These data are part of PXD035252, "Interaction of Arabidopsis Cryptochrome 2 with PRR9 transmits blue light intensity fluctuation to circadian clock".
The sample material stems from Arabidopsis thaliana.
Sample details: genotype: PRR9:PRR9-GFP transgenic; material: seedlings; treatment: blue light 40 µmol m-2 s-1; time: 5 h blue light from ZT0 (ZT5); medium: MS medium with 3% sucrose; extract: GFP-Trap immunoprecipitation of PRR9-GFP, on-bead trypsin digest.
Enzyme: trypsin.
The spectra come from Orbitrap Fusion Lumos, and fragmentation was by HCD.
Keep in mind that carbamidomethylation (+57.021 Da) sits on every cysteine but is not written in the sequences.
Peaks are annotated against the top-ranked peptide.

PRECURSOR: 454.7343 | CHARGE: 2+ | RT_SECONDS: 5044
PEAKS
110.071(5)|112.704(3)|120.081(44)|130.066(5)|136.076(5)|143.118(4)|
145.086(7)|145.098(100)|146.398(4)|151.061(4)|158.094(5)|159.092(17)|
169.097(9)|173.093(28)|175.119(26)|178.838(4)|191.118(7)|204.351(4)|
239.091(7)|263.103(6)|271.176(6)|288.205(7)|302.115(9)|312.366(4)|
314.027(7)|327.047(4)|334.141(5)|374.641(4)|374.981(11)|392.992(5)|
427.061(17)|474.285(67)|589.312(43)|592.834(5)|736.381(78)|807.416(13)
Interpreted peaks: 175.12 y1, 288.21 y2, 474.29 y3, 589.31 y4, 736.38 y5, 807.42 y6, 173.09 b2, 158.09 y1-NH3, 271.18 y2-NH3, 145.10 a2, 263.10 internal FD, 302.12 internal DW, 334.14 internal AFD, 120.08 immonium F, 159.09 immonium W
Suggested sequence: TAFDWLR
Probability: 0.99
Modified residues: none | Intensity explained: 79% | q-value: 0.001 | Stretches of unproven order: none